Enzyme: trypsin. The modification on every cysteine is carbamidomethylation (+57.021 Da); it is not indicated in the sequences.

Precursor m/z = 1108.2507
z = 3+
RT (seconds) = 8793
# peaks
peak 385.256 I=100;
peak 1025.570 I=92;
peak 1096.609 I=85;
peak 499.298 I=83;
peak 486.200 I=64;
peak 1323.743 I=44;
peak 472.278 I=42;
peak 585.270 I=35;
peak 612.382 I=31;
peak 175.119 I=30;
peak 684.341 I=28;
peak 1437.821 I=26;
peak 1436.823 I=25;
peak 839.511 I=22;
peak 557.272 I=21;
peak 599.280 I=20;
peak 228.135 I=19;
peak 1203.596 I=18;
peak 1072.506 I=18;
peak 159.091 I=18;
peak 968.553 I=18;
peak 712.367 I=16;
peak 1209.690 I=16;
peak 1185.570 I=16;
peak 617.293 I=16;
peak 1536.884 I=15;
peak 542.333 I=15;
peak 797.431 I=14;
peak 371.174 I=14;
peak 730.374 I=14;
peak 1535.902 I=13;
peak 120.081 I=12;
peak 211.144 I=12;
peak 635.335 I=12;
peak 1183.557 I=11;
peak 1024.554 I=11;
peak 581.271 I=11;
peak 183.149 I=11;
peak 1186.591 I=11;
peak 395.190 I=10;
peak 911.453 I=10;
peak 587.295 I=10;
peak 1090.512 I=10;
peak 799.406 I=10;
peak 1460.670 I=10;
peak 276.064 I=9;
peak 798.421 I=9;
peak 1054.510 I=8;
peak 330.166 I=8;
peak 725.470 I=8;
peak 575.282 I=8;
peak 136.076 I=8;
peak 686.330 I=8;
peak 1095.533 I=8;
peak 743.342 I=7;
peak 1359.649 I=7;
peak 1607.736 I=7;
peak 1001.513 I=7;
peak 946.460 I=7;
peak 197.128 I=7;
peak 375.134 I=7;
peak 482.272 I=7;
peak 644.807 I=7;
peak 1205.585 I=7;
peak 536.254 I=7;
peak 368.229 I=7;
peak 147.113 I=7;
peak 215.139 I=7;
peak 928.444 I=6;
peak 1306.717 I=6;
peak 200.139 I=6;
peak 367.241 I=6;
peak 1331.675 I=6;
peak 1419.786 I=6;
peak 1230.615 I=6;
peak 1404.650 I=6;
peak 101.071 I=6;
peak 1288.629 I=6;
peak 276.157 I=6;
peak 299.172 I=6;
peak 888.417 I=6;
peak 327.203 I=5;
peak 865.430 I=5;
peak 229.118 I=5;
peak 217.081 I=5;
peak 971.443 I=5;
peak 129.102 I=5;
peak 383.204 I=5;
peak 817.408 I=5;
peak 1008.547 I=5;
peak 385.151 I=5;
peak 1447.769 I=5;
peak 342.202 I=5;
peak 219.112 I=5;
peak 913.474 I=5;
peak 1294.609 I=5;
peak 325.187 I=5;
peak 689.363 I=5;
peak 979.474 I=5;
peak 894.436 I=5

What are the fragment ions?
159.09 -> Imm-W, 175.12 -> y1, 183.15 -> int(LP-CO), 197.13 -> b2-H2O, 200.14 -> int(IN-CO), 211.14 -> int(LP), 215.14 -> b2, 217.08 -> int(SE), 228.14 -> int(IN), 276.06 -> int(CD), 299.17 -> int(NLA), 325.19 -> int(LNP), 327.20 -> int(VIN), 330.17 -> int(SEL), 368.23 -> y3-NH3, 371.17 -> int(PLC), 375.13 -> int(CDV), 383.20 -> b3-H2O, 385.26 -> y3, 482.27 -> y4-NH3, 486.20 -> int(PLCD), 499.30 -> y4, 585.27 -> int(PLCDV), 599.28 -> b5-H2O, 612.38 -> y5, 617.29 -> b5, 684.34 -> int(PLCDVV), 712.37 -> b6-H2O, 725.47 -> y6, 730.37 -> b6, 799.41 -> b7-H2O, 817.41 -> b7, 839.51 -> y7, 928.44 -> b8-H2O, 946.46 -> b8, 968.55 -> y8, 1008.55 -> y9-NH3, 1025.57 -> y9, 1072.51 -> b10-H2O, 1090.51 -> b10, 1096.61 -> y10, 1185.57 -> b11-H2O, 1203.60 -> b11, 1209.69 -> y11, 1306.72 -> y12-NH3, 1323.74 -> y12, 1419.79 -> y13-NH3, 1436.82 -> y13, 1437.82 -> y13 13C, 1535.90 -> y14

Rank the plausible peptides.
- ITWSELSESGLPLCDVVINLAGENILNPLR (0.99)

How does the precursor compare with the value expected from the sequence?
The calculated m/z comes out at 1108.2499, for an error of +0.7 ppm.